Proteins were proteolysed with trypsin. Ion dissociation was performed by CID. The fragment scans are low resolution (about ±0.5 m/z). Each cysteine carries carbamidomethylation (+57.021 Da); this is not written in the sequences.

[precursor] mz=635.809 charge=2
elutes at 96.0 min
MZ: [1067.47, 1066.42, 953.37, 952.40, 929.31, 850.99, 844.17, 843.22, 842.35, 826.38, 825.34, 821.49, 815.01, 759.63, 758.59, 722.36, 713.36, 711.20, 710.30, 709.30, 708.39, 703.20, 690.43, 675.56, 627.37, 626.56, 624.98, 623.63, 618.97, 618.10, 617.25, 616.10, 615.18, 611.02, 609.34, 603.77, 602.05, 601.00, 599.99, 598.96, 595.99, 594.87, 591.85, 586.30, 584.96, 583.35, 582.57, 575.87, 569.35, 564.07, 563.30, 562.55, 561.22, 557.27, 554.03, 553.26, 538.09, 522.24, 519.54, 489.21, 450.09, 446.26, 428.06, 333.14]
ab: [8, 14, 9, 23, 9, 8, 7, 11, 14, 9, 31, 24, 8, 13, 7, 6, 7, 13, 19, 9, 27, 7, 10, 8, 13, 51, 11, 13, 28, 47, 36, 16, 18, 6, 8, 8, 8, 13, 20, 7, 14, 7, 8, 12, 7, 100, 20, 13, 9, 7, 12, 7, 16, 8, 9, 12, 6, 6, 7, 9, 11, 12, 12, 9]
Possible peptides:
1. NFAIDFLMGGVS - low, 50%
2. NFALDFLMGGVS - low, 50%
The I/L forms fit the peaks equally well.
Ion assignments for the leading candidate: [(626.56, "parent-H2O²⁺"), (825.34, "y8"), (708.39, "b6"), (821.49, "b7"), (952.40, "b8"), (710.30, "y7"), (561.22, "b5"), (1066.42, "b10"), (446.26, "b4"), (563.30, "y6"), (450.09, "y5"), (826.38, "y8 isotope"), (333.14, "b3"), (709.30, "b6 isotope"), (953.37, "b8 isotope"), (1067.47, "b10 isotope")]